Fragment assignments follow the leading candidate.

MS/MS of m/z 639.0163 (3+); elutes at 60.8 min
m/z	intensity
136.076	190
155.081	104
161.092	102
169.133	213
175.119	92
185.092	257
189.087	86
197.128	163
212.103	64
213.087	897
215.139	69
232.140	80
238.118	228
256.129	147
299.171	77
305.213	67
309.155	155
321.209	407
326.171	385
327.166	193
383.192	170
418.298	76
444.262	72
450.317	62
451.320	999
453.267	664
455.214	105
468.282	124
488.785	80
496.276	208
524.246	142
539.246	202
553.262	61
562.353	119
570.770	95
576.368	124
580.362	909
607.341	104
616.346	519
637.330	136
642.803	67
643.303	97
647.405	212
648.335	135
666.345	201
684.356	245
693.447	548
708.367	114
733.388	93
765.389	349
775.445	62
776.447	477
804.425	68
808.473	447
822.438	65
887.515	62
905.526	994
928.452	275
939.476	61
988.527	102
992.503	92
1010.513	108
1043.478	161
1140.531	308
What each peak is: {"y1": 451.320, "y2": 580.362, "y3": 693.447, "y4": 808.473, "y5": 905.526, "y5++": 453.267, "y6++": 488.785, "y9++": 616.346, "b2": 189.087, "b7": 684.356, "b10": 939.476, "b11": 1010.513, "y2-H2O": 562.353, "y5-H2O": 887.515, "y5-H2O++": 444.262, "y9-H2O++": 607.341, "b6-H2O": 553.262, "b7-H2O": 666.345, "b11-H2O": 992.503, "a2": 161.092, "int PG": 155.081, "int PV-CO": 169.133, "int SP": 185.092, "int PV": 197.128, "int PD": 213.087, "int PGT-H2O": 238.118, "int PGT": 256.129, "int PVE": 326.171, "int PGTA": 327.166, "int PVEG": 383.192, "int PDLE": 455.214, "int PVEGL": 496.276, "int PGTAPD": 539.246, "intact tag": 305.213}
Likeliest peptide: TSPVEGLPGTAPDLEK(+304.21)
Confidence: 99%
Modifications: a TMTpro tag on K16 | Calculated mass: 1914.0271 Da | Error: +0.0 ppm | Bonds covered: 8 of 15 | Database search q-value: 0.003 | Source protein: Plasma membrane calcium-transporting ATPase 2 (Atp2b2, Q9R0K7) | Taxon: Mus musculus | Observed mass: 1914.027 Da | Order taken from the database: T1-S2, P3-L7, P8-T10

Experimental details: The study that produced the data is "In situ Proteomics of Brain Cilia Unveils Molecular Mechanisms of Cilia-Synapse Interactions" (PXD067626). The sample was sourced from Mus musculus. Sample conditions: extract: streptavidin-enriched biotinylated proteins; fraction: fraction 3. The peptides result from digestion with trypsin. Frag. method: HCD.